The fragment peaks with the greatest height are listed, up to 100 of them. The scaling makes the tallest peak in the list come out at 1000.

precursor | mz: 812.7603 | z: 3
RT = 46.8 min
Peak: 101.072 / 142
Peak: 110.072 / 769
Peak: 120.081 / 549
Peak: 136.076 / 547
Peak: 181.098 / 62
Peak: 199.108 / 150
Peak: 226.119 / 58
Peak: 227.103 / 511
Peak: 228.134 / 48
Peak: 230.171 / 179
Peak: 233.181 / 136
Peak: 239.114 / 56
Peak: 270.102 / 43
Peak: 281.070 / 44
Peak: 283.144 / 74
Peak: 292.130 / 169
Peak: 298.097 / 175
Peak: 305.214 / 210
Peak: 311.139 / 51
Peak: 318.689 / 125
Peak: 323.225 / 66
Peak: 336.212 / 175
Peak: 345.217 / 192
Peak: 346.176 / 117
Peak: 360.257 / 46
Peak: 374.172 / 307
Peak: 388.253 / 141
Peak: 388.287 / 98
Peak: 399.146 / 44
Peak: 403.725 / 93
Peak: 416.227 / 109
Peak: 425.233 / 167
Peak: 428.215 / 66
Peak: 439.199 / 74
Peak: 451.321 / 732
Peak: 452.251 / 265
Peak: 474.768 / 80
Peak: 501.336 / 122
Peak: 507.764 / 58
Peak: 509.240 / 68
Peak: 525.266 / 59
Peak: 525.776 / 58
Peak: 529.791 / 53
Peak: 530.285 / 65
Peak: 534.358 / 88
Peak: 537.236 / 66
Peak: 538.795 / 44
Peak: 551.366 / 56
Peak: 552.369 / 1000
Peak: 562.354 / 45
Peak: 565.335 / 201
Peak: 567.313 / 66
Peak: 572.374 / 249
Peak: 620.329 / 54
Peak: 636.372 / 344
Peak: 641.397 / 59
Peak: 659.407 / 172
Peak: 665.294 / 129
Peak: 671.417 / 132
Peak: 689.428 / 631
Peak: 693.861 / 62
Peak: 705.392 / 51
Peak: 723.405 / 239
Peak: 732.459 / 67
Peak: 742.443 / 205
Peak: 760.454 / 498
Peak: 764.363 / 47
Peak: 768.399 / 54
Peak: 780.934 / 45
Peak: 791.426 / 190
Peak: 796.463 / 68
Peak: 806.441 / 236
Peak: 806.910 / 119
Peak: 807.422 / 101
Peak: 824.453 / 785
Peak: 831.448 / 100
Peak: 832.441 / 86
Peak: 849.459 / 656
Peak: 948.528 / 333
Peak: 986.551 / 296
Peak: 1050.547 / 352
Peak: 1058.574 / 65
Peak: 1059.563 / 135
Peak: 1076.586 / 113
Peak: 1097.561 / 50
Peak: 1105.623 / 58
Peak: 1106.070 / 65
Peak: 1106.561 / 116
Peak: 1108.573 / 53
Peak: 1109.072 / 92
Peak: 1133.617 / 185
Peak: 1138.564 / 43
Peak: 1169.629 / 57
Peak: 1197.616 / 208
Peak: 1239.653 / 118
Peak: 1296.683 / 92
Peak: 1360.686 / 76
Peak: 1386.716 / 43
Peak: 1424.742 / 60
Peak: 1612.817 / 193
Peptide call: [TMTpro]-M[Oxidation]LASTPEFYQVC[Carbamidomethyl]HTK[TMTpro] 99%
Mods: a TMTpro tag on the N-terminus, oxidation on M1, carbamidomethylation on C12 and a TMTpro tag on K15
Molecular formula: C96[13C]14H172N22[15N]4O31S2
Theoretical neutral mass: 2435.2474 Da
Precursor mass error: +4.8 ppm
Bond coverage: 13 of 14
From protein: Actin-related protein 3 (ACTR3, P61158)
Location: 383-397
Measured neutral mass: 2435.259 Da
Termini: one end was not made by the enzyme
Peak annotations:
- 451.32: y1
- 552.37: y2
- 689.43: y3
- 345.22: y3++
- 849.46: y4
- 425.23: y4++
- 948.53: y5
- 474.77: y5++
- 1076.59: y6
- 538.80: y6++
- 1239.65: y7
- 620.33: y7++
- 1386.72: y8
- 693.86: y8++
- 1612.82: y10
- 806.91: y10++
- 452.25: b1
- 565.34: b2
- 636.37: b3
- 723.41: b4
- 824.45: b5
- 1050.55: b7
- 1197.62: b8
- 1360.69: b9
- 534.36: y2-H2O
- 671.42: y3-H2O
- 336.21: y3-H2O++
- 831.45: y4-H2O
- 416.23: y4-H2O++
- 1058.57: y6-H2O
- 1059.56: y6-NH3
- 529.79: y6-H2O++
- 530.29: y6-NH3++
- 501.34: b2-CH4SO
- 572.37: b3-CH4SO
- 659.41: b4-CH4SO
- 705.39: b4-H2O
- 760.45: b5-CH4SO
- 806.44: b5-H2O
- 986.55: b7-CH4SO
- 1133.62: b8-CH4SO
- 1296.68: b9-CH4SO
- 1424.74: b10-CH4SO
- 796.46: a5
- 1169.63: a8
- 791.43: parent-CH4SO+++
- 181.10: internal TP-H2O
- 199.11: internal TP
- 227.10: internal PE
- 228.13: internal QV
- 239.11: internal HT
- 270.10: internal C[Carbamidomethyl]H-CO
- 283.14: internal FY-CO
- 292.13: internal YQ
- 298.10: internal C[Carbamidomethyl]H
- 311.14: internal FY
- 374.17: internal PEF
- 399.15: internal C[Carbamidomethyl]HT
- 439.20: internal FYQ
- 537.24: internal PEFY
- 665.29: internal PEFYQ
- 764.36: internal PEFYQV
- 101.07: imm Q
- 110.07: imm H
- 120.08: imm F
- 136.08: imm Y
- 305.21: whole tag

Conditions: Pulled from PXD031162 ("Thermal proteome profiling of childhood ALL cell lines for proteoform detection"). The sample under study is from Homo sapiens. Experimental condition: material: cells; health: childhood B cell precursor acute lymphoblastic leukemia; extract: soluble protein after heat treatment; fraction: 55. The peptides result from digestion with trypsin. Which instrument and fragmentation? Q Exactive HF and HCD.